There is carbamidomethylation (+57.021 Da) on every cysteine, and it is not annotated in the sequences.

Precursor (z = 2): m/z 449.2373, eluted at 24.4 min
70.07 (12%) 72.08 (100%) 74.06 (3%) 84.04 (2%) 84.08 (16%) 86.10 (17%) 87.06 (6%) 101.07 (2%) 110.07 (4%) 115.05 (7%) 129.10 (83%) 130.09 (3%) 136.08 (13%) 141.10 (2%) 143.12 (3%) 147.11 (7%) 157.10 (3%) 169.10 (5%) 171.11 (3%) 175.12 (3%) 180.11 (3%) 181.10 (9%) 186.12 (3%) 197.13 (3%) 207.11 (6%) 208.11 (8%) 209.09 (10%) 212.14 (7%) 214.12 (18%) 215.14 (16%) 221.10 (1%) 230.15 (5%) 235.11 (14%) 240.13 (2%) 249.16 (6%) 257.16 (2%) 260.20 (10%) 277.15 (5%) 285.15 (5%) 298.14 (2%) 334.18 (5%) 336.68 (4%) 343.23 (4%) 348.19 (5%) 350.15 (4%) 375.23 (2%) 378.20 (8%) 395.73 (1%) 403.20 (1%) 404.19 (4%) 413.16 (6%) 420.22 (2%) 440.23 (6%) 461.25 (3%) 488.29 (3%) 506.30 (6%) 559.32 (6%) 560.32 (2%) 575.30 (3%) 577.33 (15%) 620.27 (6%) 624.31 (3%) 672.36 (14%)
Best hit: QPPAEDLK
Est. probability: 99%
Modified residues: none | Molecular formula: C39H64N10O14 | Cleavages seen: 4 of 7 | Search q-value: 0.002 | Organism: Amycolatopsis mediterranei | Order not fixed by the main ion series: Q1-P2, P3-E5
Annotation: 147.11 is y1 | 260.20 is y2 | 375.23 is y3 | 672.36 is y6 | 336.68 is y6 2+ | 129.10 is y1-H2O | 130.09 is y1-NH3 | 208.11 is b2-H2O | 209.09 is b2-NH3 | 620.27 is b6-H2O | 101.07 is a1 | 440.23 is precursor-H2O 2+ | 70.07 is imm(P) | 84.04 is imm(E-H2O) | 84.08 is imm(K-NH3) | 86.10 is imm(L/I)

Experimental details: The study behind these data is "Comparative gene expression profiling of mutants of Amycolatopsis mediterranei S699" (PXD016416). The sample originates from Amycolatopsis mediterranei S699. Sample details: material: cells. Digestion protease: trypsin. Mass spectrometer used: Q Exactive.